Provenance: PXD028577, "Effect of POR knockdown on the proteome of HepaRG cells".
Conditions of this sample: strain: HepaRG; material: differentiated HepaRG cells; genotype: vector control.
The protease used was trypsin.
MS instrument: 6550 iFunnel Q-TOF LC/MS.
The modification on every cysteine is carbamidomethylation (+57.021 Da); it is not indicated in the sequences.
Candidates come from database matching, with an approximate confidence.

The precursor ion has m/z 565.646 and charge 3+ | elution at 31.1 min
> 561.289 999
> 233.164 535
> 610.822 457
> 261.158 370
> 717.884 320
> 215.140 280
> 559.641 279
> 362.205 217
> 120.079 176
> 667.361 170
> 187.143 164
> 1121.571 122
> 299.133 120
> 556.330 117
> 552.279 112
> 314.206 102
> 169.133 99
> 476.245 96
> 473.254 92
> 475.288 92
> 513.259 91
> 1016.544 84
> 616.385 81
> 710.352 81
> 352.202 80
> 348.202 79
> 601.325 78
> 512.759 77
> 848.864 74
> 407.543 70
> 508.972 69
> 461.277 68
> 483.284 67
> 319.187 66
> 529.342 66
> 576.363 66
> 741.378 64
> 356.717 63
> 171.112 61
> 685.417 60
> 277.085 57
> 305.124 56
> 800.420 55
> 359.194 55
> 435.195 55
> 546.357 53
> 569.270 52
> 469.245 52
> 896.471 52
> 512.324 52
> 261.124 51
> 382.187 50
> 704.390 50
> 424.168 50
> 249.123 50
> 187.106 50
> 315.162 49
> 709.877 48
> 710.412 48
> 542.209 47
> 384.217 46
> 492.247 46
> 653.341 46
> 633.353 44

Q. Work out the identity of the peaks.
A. immonium F 120.079 | int IT-CO 187.143 | int IT 215.140 | a2 233.164 | b2 261.158 | int PSN 299.133 | int TLV 314.206 | int SNL 315.162 | int LPH 348.202 | b3 362.205 | int PHEA 435.195 | y8++ 469.245 | b4 475.288 | y4 476.245 | y9++ 512.759 | y9++ isotope 513.259 | y10-H2O++ 552.279 | p-H2O+++ 559.641 | y10++ 561.289 | y11++ 610.822 | y12++ 667.361 | y6 710.352 | y13++ 717.884 | y10 1121.571

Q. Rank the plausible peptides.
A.
* FITLVPSNLPHEATR - 99%

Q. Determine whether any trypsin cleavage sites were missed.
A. No, none.

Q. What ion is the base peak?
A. Peak at m/z 561.289, assigned y10++: the last 10 residues (PSNLPHEATR), charge 2+.